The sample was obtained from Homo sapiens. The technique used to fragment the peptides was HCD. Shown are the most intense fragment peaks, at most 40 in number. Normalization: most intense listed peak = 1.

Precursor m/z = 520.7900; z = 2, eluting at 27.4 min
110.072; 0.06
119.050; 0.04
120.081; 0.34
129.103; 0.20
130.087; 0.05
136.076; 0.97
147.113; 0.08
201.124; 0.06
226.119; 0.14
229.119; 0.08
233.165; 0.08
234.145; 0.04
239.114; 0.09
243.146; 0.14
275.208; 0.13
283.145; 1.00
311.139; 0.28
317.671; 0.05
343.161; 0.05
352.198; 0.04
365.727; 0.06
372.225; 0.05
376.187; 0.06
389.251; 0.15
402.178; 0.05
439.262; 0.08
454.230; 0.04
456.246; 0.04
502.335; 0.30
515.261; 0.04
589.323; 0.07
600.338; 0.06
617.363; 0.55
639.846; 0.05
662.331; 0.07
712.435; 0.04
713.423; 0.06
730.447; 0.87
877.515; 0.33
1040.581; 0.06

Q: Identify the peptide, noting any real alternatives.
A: YFIDLNKK
Assignment confidence: firm, 99%

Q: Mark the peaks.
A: 120.081 (Imm-F); 129.103 (y1-H2O); 130.087 (y1-NH3); 136.076 (Imm-Y); 147.113 (y1); 201.124 (internal ID-CO); 229.119 (internal ID); 243.146 (internal NK); 275.208 (y2); 283.145 (a2); 311.139 (b2); 343.161 (internal DLN); 365.727 (y6 2+); 372.225 (y3-NH3); 376.187 (internal FID); 389.251 (y3); 439.262 (y7 2+); 456.246 (internal IDLN); 502.335 (y4); 600.338 (y5-NH3); 617.363 (y5); 712.435 (y6-H2O); 713.423 (y6-NH3); 730.447 (y6); 877.515 (y7); 1040.581 (parent)

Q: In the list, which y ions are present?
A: y1, y2, y3, y4, y5, y6 and y7.

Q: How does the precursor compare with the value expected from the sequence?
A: The calculated m/z is 520.7924, so the error is -4.6 ppm.